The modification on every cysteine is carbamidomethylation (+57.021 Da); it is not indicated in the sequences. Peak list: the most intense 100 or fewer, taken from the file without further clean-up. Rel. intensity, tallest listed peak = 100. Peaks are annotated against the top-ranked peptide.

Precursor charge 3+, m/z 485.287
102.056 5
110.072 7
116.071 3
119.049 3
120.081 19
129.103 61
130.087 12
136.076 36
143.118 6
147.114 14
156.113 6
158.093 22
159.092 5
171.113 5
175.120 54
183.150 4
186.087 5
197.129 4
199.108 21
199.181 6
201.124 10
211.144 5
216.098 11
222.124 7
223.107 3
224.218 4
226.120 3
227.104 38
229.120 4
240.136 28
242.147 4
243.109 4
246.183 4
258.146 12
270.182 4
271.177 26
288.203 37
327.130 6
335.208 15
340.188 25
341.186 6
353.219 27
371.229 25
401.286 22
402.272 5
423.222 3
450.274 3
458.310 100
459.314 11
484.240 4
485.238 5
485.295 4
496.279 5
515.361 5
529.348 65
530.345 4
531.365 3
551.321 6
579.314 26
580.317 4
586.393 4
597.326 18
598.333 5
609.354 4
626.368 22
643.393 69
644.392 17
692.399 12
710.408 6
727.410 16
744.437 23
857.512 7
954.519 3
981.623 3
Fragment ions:
* 458.310 = y4
* 643.393 = y6
* 529.348 = y5
* 175.120 = y1
* 227.104 = PE internal
* 288.203 = y2
* 240.136 = b2-H2O
* 353.219 = b3-H2O
* 271.177 = y2-NH3
* 579.314 = b5-H2O
* 371.229 = b3
* 340.188 = LPE internal
* 744.437 = y7
* 401.286 = y3
* 626.368 = y6-NH3
* 158.093 = y1-NH3
* 199.108 = PE-CO internal
* 597.326 = b5
* 644.392 = y6 iso1
* 727.410 = y7-NH3
* 258.146 = b2
* 692.399 = b6-H2O
* 459.314 = y4 iso1
* 216.098 = TN internal
* 857.512 = y8
* 710.408 = b6
* 143.118 = GI-CO internal
* 211.144 = LP internal
* 171.113 = GI internal
* 186.087 = NA internal
* 102.056 = a1
* 598.333 = b5 iso1
* 183.150 = LP-CO internal
* 580.317 = b5-H2O iso1
* 243.109 = NAG internal
* 450.274 = b4-H2O
Interpretation: EKLPELTNAGILR [firm, 99%]
PTMs: none
Molecular formula: C64H112N18O20
Calculated mass: 1452.8300 Da
Cleavages seen: 10 of 12
Species: Sordaria macrospora
Precursor neutral mass: 1452.839 Da

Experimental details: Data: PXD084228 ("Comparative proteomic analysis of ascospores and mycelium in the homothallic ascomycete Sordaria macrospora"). The sample originates from Sordaria macrospora. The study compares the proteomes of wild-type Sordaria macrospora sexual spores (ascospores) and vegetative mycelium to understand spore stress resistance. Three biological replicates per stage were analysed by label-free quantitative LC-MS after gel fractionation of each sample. Mycelium (liquid SWG, 4 days) or ascospores (solid SWG, 9-12 days) ground in liquid nitrogen, lysed; 12% SDS-PAGE lanes cut into 6 slices, in-gel digestion, C18 STAGE tips; nanoLC C18 on Q Exactive HF, data-dependent top-10 HCD. The proteins underwent trypsin digestion. Instrument: Q Exactive HF (fragmentation by HCD).